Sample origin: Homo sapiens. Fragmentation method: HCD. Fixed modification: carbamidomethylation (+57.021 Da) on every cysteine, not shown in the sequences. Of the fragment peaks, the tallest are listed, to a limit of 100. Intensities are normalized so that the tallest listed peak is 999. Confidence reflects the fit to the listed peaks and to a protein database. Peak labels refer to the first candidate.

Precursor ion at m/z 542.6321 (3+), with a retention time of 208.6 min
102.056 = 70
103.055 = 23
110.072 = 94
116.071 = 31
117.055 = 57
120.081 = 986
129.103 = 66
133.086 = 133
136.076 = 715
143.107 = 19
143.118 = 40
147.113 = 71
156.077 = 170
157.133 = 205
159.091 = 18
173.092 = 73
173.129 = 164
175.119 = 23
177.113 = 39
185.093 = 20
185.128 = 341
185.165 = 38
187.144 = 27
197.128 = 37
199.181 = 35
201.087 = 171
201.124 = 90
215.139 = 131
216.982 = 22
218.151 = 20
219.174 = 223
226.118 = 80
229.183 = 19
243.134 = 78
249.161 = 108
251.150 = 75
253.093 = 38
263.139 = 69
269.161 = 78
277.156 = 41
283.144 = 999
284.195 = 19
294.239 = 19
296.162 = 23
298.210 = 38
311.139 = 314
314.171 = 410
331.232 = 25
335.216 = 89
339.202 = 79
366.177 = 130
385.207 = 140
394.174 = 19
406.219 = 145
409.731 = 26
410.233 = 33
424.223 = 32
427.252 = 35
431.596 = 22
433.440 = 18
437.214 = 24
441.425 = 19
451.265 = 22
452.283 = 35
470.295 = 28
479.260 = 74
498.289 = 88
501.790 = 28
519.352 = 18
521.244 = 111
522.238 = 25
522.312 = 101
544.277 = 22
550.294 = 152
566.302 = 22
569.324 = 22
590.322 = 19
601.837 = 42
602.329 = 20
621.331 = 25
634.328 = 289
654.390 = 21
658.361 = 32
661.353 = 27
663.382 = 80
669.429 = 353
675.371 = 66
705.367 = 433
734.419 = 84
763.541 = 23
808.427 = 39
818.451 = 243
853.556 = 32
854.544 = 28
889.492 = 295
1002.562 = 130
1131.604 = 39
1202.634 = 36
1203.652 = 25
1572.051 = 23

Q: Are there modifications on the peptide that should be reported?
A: No, none.

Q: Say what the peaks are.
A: 156.08 y1, 269.16 y2, 406.22 y3, 521.24 y4, 634.33 y5, 705.37 y6, 818.45 y7, 409.73 y7^2, 889.49 y8, 1002.56 y9, 501.79 y9^2, 1131.60 y10, 566.30 y10^2, 1202.63 y11, 601.84 y11^2, 658.36 y12^2, 311.14 b2, 424.22 b3, 808.43 b7, 251.15 y2-H2O, 283.14 a2, 157.13 int. LA-CO, 173.09 int. AE-CO, 185.13 int. LA, 201.09 int. AE, 215.14 int. EL-CO, 243.13 int. EL, 249.16 int. YL-CO, 253.09 int. DH, 277.16 int. YL, 296.16 int. LAE-H2O, 298.21 int. LAL, 314.17 int. LAE, 366.18 int. LDH, 385.21 int. AELA, 427.25 int. LAEL, 437.21 int. ALDH, 479.26 int. LDHL, 102.06 Imm-E, 110.07 Imm-H, 120.08 Imm-F, 136.08 Imm-Y

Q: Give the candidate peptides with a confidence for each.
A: {"FYLAELALALDHLH": "99%"}

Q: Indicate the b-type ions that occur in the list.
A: b2, b3 and b7.

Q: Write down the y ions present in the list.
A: y1, y2, y3, y4, y5, y6, y7, y8, y9, y10, y11 and y12.